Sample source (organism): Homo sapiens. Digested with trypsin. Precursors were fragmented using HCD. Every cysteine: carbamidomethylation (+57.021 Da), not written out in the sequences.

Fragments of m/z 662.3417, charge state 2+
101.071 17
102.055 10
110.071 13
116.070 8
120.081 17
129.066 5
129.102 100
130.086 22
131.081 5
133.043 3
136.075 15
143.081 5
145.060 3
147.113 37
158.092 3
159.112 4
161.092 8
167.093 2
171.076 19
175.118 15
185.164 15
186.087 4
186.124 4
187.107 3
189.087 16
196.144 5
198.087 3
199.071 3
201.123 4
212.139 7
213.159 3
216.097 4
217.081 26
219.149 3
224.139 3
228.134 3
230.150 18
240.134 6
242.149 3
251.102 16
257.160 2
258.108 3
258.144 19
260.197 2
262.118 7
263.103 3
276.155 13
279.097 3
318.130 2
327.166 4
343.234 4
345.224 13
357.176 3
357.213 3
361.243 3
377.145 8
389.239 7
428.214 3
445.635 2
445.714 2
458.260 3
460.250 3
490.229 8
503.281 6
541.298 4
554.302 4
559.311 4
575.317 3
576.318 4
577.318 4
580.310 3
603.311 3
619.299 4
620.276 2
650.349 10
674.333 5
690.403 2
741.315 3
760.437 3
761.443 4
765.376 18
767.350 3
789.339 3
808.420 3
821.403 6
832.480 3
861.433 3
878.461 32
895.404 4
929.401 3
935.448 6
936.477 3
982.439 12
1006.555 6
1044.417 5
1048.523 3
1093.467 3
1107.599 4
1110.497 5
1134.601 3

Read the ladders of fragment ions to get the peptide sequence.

The precursor sits at m/z 662.3417 with charge 2+, so the neutral mass is 1322.669 Da.

Start at 19.018 (water plus a proton) and follow the y series from the C-terminus:
y1 147.113: +128.095 = K
y2 276.155: +129.042 = E
y3 389.239: +113.084 = L/I
y4 503.281: +114.042 = N
y5 650.349: +147.068 = F
y6 765.376: +115.027 = D
y7 878.461: +113.085 = L/I
y8 1006.555: +128.094 = K
y9 1107.599: +101.044 = T
Subtracting the last y ion from MH+: 216.08 = a gap (could be D + T, or E + S, in either order)

Here is the b series, read from the N-terminus and starting from a proton (1.007):
b2 217.081: +216.074 = a gap (could be D + T, or E + S, in either order)
b3 318.130: +101.049 = T
b5 559.311: +241.181 = a gap (could be K + L/I, in either order)
b6 674.333: +115.022 = D
b7 821.403: +147.070 = F
b8 935.448: +114.045 = N
b9 1048.523: +113.075 = L/I
Going from the last b ion to the whole peptide (MH+ minus water): 257.14 = a gap (could be E + K, or R + T, in either order)

Partial sequence: <gap 216.074>TKLDFNLEK. L is written for L/I.

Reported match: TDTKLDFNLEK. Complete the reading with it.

- TD: calculated 216.075, observed 216.074
The whole peptide comes to 1322.672 Da, against 1322.669 measured.

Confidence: 0.99
Peak annotations:
102.06 → Imm-E
120.08 → Imm-F
129.10 → y1-H2O
130.09 → y1-NH3
147.11 → y1
189.09 → a2
199.07 → b2-H2O
217.08 → b2
258.14 → y2-H2O
276.16 → y2
318.13 → b3
343.23 → TKL internal
357.18 → NLE internal
357.21 → KLD internal
377.15 → DFN internal
389.24 → y3
428.21 → b4-H2O
458.26 → DTKL internal
490.23 → LDFN internal
503.28 → y4
541.30 → b5-H2O
554.30 → y9++
559.31 → b5
650.35 → y5
674.33 → b6
765.38 → y6
821.40 → b7
861.43 → y7-NH3
878.46 → y7
935.45 → b8
1006.56 → y8
1048.52 → b9
1107.60 → y9